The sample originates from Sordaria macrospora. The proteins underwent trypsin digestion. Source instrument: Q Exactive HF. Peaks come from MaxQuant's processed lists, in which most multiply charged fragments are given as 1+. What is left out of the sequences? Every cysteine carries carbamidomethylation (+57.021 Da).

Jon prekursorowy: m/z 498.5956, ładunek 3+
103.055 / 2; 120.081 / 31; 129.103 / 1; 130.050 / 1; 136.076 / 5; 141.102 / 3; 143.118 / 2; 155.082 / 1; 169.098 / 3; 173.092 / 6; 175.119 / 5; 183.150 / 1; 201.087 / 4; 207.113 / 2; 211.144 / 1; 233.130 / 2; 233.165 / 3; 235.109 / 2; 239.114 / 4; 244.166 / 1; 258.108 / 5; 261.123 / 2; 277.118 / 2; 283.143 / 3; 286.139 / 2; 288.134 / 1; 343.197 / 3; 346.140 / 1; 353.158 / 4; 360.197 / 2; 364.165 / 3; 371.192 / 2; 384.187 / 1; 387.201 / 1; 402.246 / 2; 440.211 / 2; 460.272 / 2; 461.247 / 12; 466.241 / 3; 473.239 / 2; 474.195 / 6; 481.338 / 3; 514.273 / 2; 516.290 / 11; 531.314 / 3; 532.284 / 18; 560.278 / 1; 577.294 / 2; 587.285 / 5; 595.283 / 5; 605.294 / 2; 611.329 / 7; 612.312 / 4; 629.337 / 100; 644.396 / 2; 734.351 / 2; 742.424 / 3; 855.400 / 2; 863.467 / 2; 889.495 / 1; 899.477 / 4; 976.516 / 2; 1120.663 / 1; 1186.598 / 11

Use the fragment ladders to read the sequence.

In neutral form, the 3+ precursor at m/z 498.5956 has a mass of 1492.765 Da.

y series, reading in from the C-terminus, initial value water plus a proton (19.018):
y1 175.119: +156.101 = R
y3 360.197: +185.078 = tentatively A + N, or G + Q, order unknown
y4 461.247: +101.050 = T
y5 532.284: +71.037 = A
y6 629.337: +97.053 = P
y7 742.424: +113.087 = L/I
y8 889.495: +147.071 = F
y9 976.516: +87.021 = S
End of the y ladder to MH+: 517.26 = an unassigned stretch

With a proton (1.007) as the starting point, the b ladder from the N-terminus reads:
b2 201.087: +200.080 = tentatively A + E, order unknown
b3 258.108: +57.021 = G
b4 371.192: +113.084 = L/I
b6 605.294: +234.102 = tentatively A + Y, or F + S, or H + P, order unknown

b 371.192 plus y 976.516 differs from the neutral mass plus two protons by 147.07 = F

Sequence with mass gaps: [200.080 Da]GLFSFLPAT[185.078 Da]R. L = Leu or Ile.

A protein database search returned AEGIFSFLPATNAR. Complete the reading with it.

- AE: calculated 200.080, observed 200.080
- NA: calculated 185.080, observed 185.078
Its calculated mass is 1492.767 Da, and the precursor gives 1492.765.

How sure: secure, 99%
Peak annotations:
120.08 → F immonium
141.10 → int PA-CO
169.10 → int PA
173.09 → a2
175.12 → y1
183.15 → int LP-CO
201.09 → b2
207.11 → int FS-CO
211.14 → int LP
235.11 → int FS
258.11 → b3
343.20 → a4
360.20 → y3
371.19 → b4
384.19 → int PATN
461.25 → y4
514.27 → y5-H2O
532.28 → y5
577.29 → a6
587.29 → b6-H2O
605.29 → b6
611.33 → y6-H2O
612.31 → y6-NH3
629.34 → y6
734.35 → b7-H2O
742.42 → y7
889.50 → y8
976.52 → y9